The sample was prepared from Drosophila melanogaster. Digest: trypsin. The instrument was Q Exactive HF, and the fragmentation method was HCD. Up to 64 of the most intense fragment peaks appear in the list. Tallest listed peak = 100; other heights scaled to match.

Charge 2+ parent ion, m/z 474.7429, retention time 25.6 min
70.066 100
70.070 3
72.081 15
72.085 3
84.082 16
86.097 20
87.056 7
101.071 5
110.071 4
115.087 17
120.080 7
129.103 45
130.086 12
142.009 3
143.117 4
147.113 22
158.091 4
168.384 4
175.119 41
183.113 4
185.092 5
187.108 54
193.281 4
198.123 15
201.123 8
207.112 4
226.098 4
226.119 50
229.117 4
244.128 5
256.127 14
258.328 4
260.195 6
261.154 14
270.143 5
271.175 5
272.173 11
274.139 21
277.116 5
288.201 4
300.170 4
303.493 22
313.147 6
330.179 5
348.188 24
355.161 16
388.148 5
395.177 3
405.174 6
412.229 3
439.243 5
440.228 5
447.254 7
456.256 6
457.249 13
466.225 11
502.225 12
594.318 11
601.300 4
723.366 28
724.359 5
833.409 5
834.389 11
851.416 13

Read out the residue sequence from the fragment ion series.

Converting the precursor at m/z 474.7429 (2+) to neutral mass gives 947.471 Da.

Stepping through the y ions from the C-terminus, beginning from water plus a proton (19.018):
y1 147.113: +128.095 = K
y2 261.154: +114.041 = N
y3 348.188: +87.034 = S
y4 447.254: +99.066 = V
y5 594.318: +147.064 = F
y6 723.366: +129.048 = E
y7 851.416: +128.050 = Q
The gap from the last y ion to the whole peptide (MH+) is 97.06, which corresponds to P

For the b series, read from the N-terminus and start from a proton (1.007):
b2 226.119: +225.112 = a gap consistent with P + Q
b3 355.161: +129.042 = E
b4 502.225: +147.064 = F
b5 601.300: +99.075 = V
(MH+ - H2O) less the final b ion: 329.17 = unidentified residues

The match is the peptide PQEFVSNK. Its calculated mass is 947.471 Da.

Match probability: 0.99
Assignments:
ion	m/z
imm(P)	70.066
imm(V)	72.081
imm(K-NH3)	84.082
imm(N)	87.056
imm(Q)	101.071
imm(F)	120.080
y1-H2O	129.103
y1-NH3	130.086
y1	147.113
int. VS	187.108
a2	198.123
b2	226.119
y2-NH3	244.128
y2	261.154
int. EF	277.116
y3-H2O	330.179
y3	348.188
b3	355.161
int. QEF	405.174
y4	447.254
precursor-NH3^2+	466.225
b4	502.225
y5	594.318
b5	601.300
y6	723.366
y7-H2O	833.409
y7-NH3	834.389
y7	851.416